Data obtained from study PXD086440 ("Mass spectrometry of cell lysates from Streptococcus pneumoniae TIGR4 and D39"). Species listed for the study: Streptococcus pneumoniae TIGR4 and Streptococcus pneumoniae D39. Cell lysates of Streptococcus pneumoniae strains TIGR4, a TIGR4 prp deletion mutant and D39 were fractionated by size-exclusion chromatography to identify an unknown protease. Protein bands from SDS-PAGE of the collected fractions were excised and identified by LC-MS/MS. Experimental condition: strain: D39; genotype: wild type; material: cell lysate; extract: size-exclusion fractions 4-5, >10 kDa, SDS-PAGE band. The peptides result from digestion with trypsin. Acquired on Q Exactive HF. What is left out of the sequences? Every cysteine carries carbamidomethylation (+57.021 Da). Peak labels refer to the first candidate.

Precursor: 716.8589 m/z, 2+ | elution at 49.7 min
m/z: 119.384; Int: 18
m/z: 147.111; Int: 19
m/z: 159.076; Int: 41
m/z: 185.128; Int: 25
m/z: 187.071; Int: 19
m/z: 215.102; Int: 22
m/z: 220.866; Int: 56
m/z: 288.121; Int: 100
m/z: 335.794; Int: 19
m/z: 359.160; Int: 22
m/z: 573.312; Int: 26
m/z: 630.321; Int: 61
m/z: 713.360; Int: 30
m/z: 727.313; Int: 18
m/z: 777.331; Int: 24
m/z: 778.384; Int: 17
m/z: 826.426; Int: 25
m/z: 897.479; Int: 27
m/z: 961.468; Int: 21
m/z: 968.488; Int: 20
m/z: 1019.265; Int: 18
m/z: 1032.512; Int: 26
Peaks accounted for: y1 +K (147.11); y7 (630.32); y10 +AIM[Oxidation] (961.47); y11 +A (1032.51); y12^2+ +I (573.31); b2 +TG (159.08); b3 +E (288.12); y8-64 (713.36); y10-64 (897.48); internal-IA (185.13); internal-GE (187.07)
Possible sequences:
1) TGEIAAIM[Oxidation]GPNGTGK 0.90
Chemical formula: C59H101N17O22S; Share of listed intensity explained: 60%; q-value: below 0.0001; Source protein: FeS assembly ATPase SufC (sufC, A0A0H2ZRV3); Taxon: Streptococcus pneumoniae; Measured neutral mass: 1431.703 Da; Order not shown by the fragments: T1-G2, A6-M8, G9-G14